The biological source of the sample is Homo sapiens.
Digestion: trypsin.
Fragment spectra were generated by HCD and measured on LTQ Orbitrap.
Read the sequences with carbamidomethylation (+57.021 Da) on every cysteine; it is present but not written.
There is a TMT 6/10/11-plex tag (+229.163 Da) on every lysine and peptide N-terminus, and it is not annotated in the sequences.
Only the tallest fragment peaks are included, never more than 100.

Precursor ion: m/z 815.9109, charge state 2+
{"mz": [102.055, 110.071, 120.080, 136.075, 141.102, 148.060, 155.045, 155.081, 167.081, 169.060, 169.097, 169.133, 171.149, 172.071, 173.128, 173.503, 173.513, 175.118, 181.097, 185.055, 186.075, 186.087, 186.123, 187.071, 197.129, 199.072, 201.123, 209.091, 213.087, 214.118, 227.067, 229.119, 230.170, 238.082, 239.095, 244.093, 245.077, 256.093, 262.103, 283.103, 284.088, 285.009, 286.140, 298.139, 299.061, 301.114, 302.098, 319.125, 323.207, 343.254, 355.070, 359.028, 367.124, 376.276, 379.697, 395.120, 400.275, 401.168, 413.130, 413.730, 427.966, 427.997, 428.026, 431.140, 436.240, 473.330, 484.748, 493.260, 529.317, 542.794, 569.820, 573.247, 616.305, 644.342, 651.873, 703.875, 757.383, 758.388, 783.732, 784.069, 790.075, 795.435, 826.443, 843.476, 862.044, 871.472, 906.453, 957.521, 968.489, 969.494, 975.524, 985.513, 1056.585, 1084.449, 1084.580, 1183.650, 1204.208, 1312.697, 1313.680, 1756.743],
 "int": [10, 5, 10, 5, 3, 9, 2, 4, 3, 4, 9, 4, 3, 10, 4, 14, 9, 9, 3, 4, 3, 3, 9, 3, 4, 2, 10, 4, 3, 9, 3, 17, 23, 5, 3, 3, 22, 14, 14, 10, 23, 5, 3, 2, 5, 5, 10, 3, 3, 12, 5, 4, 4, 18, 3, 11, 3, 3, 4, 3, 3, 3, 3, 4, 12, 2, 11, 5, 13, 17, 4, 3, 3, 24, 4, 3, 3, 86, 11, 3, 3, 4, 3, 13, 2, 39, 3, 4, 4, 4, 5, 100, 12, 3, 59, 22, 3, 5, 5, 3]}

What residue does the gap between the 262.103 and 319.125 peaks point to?
A gap of 57.022 fits glycine (G), residue mass 57.021.

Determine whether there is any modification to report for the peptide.
The answer is no.

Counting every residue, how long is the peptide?
Residue count: 13.

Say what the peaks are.
- 985.513: b(7)
- 758.388: b(5)
- 1084.580: b(8)
- 871.472: b(6)
- 644.342: b(4)
- 230.170: tag ion
- 245.077: y(2)-NH3
- 1183.650: b(9)
- 229.119: int VE
- 262.103: y(2)
- 843.476: a(6)
- 529.317: b(3)
- 1056.585: a(8)
- 343.254: b(1)
- 102.055: immonium E
- 302.098: y(3)-NH3
- 172.071: int GN
- 201.123: int VE-CO
- 214.118: int NV
- 148.060: y(1)
- 186.123: int NV-CO
- 301.114: y(3)-H2O
- 1312.697: b(10)
- 431.140: y(4)-NH3
- 957.521: a(7)
- 969.494: b(7)-NH3 iso1
- 968.489: b(7)-NH3
- 169.060: int GE-H2O
- 400.275: b(2)
- 187.071: int GE
- 286.140: int VEG
- 244.093: y(2)-H2O
- 319.125: y(3)

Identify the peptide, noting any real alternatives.
LGEDNINVVEGNE (99%)

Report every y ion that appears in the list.
y1, y2 and y3.

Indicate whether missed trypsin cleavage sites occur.
Zero.

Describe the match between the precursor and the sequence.
The theoretical value, m/z 815.9097, yields a relative error of +1.4 ppm.

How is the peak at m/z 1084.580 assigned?
m/z 1084.580 is assigned as b(8), that is, the first 8 residues (LGEDNINV), charge 1+.